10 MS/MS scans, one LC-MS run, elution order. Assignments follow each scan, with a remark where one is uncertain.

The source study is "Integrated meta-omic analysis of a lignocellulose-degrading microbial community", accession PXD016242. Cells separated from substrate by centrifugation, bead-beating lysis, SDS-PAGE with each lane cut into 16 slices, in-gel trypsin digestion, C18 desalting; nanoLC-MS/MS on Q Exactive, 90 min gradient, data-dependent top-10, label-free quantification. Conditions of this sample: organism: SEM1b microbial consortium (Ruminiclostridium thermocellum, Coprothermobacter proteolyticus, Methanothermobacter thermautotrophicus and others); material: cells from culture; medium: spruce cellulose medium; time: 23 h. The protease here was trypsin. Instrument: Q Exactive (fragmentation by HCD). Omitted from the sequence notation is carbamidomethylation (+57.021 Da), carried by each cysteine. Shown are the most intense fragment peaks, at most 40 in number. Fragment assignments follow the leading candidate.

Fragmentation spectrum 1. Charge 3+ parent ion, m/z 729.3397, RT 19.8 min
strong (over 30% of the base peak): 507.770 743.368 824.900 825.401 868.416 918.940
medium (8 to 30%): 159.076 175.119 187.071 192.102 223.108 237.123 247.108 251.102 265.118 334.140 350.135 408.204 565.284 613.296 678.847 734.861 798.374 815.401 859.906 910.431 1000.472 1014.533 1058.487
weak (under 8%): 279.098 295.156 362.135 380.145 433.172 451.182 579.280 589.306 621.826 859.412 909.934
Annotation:
  159.076 a2
  175.119 y1
  187.071 b2
  223.108 internal SY-CO
  237.123 internal YT-CO
  247.108 internal YT-H2O
  251.102 internal SY
  265.118 internal YT
  279.098 internal N[Deamidated]Y
  295.156 y4++
  350.135 b3
  362.135 internal N[Deamidated]YT-H2O
  380.145 internal N[Deamidated]YT
  408.204 y6++
  433.172 b4-H2O
  451.182 b4
  507.770 y8++
  565.284 y9++
  589.306 y4
  621.826 y10++
  678.847 y11++
  734.861 y12-NH3++
  743.368 y12++
  798.374 y6-NH3
  815.401 y6
  824.900 y13++
  825.401 y13++ iso1
  859.412 y14-H2O++
  859.906 y14-NH3++
  868.416 y14++
  909.934 y15-H2O++
  910.431 y15-NH3++
  918.940 y15++
  1000.472 y16++
  1014.533 y8
Proposed peptide: AN[Deamidated]YTSYENIDKAPEERER [strong]

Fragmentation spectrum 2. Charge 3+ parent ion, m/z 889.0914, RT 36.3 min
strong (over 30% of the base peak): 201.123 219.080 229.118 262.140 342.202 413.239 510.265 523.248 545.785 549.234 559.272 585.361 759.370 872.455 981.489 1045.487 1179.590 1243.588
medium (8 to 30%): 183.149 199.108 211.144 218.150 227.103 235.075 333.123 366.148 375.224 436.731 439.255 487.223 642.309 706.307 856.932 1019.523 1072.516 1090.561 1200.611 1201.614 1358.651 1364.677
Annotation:
  183.149 internal PI-CO
  199.108 internal PT
  201.123 y2-NH3
  211.144 internal PI
  218.150 y2
  219.080 internal M[Oxidation]A
  227.103 internal PE
  235.075 b2
  436.731 b8++
  439.255 internal DPII
  510.265 b9++
  545.785 b10++
  549.234 b5
  559.272 y5
  759.370 b7
  872.455 b8
  1019.523 b9
  1045.487 b19-NH3++
  1090.561 b10
Proposed peptide: SM[Oxidation]AKDPIIFAM[Dioxidation]ANPTPEIMPDEAK [weak]

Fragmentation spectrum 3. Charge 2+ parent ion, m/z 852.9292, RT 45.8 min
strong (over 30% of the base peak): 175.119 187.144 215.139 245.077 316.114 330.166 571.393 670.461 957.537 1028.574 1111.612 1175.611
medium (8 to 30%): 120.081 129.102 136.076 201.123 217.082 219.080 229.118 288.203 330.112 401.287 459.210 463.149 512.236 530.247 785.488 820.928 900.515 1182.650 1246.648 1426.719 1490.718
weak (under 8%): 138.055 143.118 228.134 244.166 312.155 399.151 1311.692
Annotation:
  175.119 y1
  187.144 a2
  201.123 internal LD-CO
  215.139 b2
  217.082 internal DE-CO
  219.080 internal AM[Oxidation]
  229.118 internal LD
  245.077 internal DE
  288.203 y2
  312.155 b3-H2O
  316.114 internal DEA
  330.166 b3
  401.287 y3
  459.210 b4
  463.149 internal DEAM[Oxidation]
  512.236 b5-H2O
  530.247 b5
  571.393 y5
  670.461 y6
  785.488 y7
  820.928 prec-CH4SO++
  900.515 y8
  957.537 y9
  1028.574 y10
  1111.612 y11-CH4SO
  1175.611 y11
  1182.650 y12-CH4SO
  1246.648 y12
  1311.692 y13-CH4SO
  1426.719 y14-CH4SO
  1490.718 y14
Proposed peptide: TLDEAM[Oxidation]AGDN[Deamidated]VGLLLR [very strong]

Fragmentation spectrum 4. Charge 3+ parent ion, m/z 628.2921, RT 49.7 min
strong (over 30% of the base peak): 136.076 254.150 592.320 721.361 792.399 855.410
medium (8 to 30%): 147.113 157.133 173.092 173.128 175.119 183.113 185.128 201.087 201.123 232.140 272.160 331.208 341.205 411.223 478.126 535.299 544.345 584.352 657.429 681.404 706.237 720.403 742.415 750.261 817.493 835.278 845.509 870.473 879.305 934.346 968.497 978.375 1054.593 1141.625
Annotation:
  175.119 y1
  232.140 y2
  331.208 y3
  535.299 y5
  592.320 y6
  721.361 y7
  750.261 b7
  792.399 y8
  879.305 b8
  978.375 b9
Proposed peptide: GNPTVEVEVIAEGGFVGR + an iron(III) ion in place of three protons (+52.911 Da) (site open) [strong]

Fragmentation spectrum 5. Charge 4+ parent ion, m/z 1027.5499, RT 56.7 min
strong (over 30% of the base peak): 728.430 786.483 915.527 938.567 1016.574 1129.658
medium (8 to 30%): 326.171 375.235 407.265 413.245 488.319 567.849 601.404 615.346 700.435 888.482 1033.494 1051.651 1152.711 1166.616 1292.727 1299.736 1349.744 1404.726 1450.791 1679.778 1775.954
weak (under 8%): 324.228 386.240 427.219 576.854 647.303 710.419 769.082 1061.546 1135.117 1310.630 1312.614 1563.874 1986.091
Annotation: nothing assigned
Proposed peptide: no confident match

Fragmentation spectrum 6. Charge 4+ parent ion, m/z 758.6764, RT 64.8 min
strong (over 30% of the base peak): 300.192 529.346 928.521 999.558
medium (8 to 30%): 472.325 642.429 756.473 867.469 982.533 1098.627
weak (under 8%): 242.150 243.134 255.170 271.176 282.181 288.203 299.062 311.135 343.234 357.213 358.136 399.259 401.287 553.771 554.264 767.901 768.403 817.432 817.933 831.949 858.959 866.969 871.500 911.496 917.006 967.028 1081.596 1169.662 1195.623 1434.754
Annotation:
  242.150 internal IGA
  243.134 internal LE
  271.176 y2-NH3
  282.181 b3-H2O
  288.203 y2
  300.192 b3
  357.213 internal VVTG
  358.136 internal AGDN
  399.259 b4
  401.287 y3
  472.325 y4
  529.346 y5
  642.429 y6
  756.473 y7
  871.500 y8
  911.496 y9-NH3
  928.521 y9
  982.533 y10-NH3
  999.558 y10
Proposed peptide: TVVVTGVEMFRKILEEAQAGDNIGALLR isolated at M+2 [strong]

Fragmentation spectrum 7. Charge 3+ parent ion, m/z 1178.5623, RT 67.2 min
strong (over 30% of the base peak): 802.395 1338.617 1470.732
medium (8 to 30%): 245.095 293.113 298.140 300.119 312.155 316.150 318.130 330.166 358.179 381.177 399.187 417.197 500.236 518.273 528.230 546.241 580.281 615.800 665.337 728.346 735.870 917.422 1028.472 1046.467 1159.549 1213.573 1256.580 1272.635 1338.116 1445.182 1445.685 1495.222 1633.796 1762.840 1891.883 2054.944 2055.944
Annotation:
  293.113 internal YE
  298.140 b3-H2O
  300.119 internal STE-H2O
  312.155 internal TEV-H2O
  316.150 b3
  318.130 internal STE
  330.166 internal TEV
  399.187 b4-H2O
  417.197 b4
  518.273 y5
  528.230 b5-H2O
  546.241 b5
  580.281 y10++
  665.337 y6
  728.346 b7-H2O
  735.870 y13++
  802.395 y7
  917.422 y8
  1046.467 y9
  1159.549 y10
  1256.580 y21++
  1272.635 y11
  1338.116 y22++
  1338.617 y22++ iso1
  1445.182 y24++
  1445.685 y24++ iso1
  1470.732 y13
  1633.796 y14
  1762.840 y15
  1891.883 y16
  2054.944 y17
  2055.944 y17 iso1
Proposed peptide: DISTEVTLYSLEQYEEYPTLLEDHFGGSQR[Methyl] [strong]

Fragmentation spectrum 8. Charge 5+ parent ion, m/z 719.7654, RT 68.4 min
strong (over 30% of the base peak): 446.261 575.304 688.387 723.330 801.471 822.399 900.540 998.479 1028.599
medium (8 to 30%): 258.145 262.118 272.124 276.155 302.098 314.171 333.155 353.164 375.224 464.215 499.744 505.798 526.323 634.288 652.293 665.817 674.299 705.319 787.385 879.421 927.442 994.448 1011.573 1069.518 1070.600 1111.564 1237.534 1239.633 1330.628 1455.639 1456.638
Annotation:
  258.145 y2-H2O
  262.118 internal GGF
  272.124 internal VGD
  276.155 y2
  302.098 internal GDE
  314.171 internal EAI
  333.155 internal GGFA
  353.164 b7-H2O++
  375.224 y3
  446.261 y4
  464.215 b4
  505.798 y9-H2O++
  575.304 y5
  634.288 b6-H2O
  652.293 b6
  688.387 y6
  705.319 b7-H2O
  723.330 b7
  801.471 y7
  822.399 b8
  879.421 b9
  900.540 y8
  994.448 b10
  1011.573 y9-NH3
  1028.599 y9
  1237.534 b13
  1455.639 b15
  1456.638 b15 iso1
Proposed peptide: DKGYSTAVGDEGGFAPNLKTDEEAIQVILEAVEK isolated at M+1 [strong]

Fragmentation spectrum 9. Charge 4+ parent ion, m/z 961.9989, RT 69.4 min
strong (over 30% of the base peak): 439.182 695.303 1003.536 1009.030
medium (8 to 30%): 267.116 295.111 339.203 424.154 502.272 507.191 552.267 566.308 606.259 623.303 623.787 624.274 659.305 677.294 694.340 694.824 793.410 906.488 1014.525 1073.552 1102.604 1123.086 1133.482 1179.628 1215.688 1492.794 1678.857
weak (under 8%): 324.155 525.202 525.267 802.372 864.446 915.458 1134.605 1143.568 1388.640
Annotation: nothing assigned
Proposed peptide: no reliable match

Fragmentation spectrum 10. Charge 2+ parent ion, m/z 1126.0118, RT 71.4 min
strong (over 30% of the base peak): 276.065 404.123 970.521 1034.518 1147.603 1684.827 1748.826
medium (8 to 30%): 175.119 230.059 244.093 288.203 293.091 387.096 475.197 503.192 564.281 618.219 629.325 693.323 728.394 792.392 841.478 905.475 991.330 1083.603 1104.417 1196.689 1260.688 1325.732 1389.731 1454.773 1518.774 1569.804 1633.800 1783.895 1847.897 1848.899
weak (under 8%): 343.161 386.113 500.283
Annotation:
  175.119 y1
  244.093 internal DQ
  276.065 b2
  343.161 internal DQV
  386.113 b3-H2O
  387.096 b3-NH3
  404.123 b3
  475.197 a4
  500.283 y4-CH4SO
  503.192 b4
  564.281 y4
  618.219 b5
  629.325 y5-CH4SO
  693.323 y5
  728.394 y6-CH4SO
  792.392 y6
  841.478 y7-CH4SO
  905.475 y7
  970.521 y8-CH4SO
  991.330 b8
  1034.518 y8
  1083.603 y9-CH4SO
  1104.417 b9
  1147.603 y9
  1196.689 y10-CH4SO
  1260.688 y10
  1325.732 y11-CH4SO
  1389.731 y11
  1454.773 y12-CH4SO
  1518.774 y12
  1569.804 y13-CH4SO
  1633.800 y13
  1684.827 y14-CH4SO
  1748.826 y14
  1783.895 y15-CH4SO
  1847.897 y15
  1848.899 y15 iso1
Proposed peptide: CDQVDDEELIELVEM[Oxidation]E[Methyl]VR [strong]